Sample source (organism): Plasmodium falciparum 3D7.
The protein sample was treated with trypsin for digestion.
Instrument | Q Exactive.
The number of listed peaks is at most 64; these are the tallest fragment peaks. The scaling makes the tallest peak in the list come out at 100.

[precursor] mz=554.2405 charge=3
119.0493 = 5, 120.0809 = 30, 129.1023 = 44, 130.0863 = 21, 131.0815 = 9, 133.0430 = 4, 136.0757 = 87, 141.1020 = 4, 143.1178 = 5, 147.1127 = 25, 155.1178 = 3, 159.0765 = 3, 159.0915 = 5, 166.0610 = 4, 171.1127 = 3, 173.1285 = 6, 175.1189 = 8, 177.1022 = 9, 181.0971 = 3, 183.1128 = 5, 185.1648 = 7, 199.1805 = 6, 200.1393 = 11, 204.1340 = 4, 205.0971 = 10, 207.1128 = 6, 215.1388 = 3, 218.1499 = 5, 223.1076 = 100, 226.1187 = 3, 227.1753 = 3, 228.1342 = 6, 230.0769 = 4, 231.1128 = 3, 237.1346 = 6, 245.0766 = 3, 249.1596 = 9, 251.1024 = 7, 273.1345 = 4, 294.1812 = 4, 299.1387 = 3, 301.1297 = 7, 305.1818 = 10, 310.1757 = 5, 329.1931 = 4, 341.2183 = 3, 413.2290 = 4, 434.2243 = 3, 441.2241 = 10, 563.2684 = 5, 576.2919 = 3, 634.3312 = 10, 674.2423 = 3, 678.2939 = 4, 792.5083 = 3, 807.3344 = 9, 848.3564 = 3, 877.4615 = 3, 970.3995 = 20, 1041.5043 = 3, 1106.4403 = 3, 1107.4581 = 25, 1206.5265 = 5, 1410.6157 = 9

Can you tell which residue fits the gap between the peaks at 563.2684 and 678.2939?
It works out to 115.0255, which fits aspartate (D) (residue mass 115.0269).

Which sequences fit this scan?
SYGFVHYEDEESAK
Est. probability: 99%
Alternatives: none found

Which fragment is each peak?
a2	223.1076
Imm-Y	136.0757
y1-H2O	129.1023
Imm-F	120.0809
y1	147.1127
y9	1107.4581
y1-NH3	130.0863
y8	970.3995
y2-H2O	200.1393
int GFVH	441.2241
y3	305.1818
int GF	205.0971
int SA-CO	131.0815
int GF-CO	177.1022
y7	807.3344
y12	1410.6157
b2	251.1024
int HY	301.1297
int VH	237.1346
y5	563.2684
y2	218.1499
y10	1206.5265
y5-H2O(2+)	273.1345
y6	678.2939
int SA	159.0765
int ED	245.0766
y4	434.2243

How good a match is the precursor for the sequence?
The theoretical value, m/z 554.2424, yields a relative error of -3.4 ppm.

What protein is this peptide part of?
Polyadenylate-binding protein (PF3D7_1224300, Q8I5H4), residues 145 to 158.

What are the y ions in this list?
y1, y2, y3, y4, y5, y6, y7, y8, y9, y10 and y12.

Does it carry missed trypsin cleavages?
Missed sites: 0.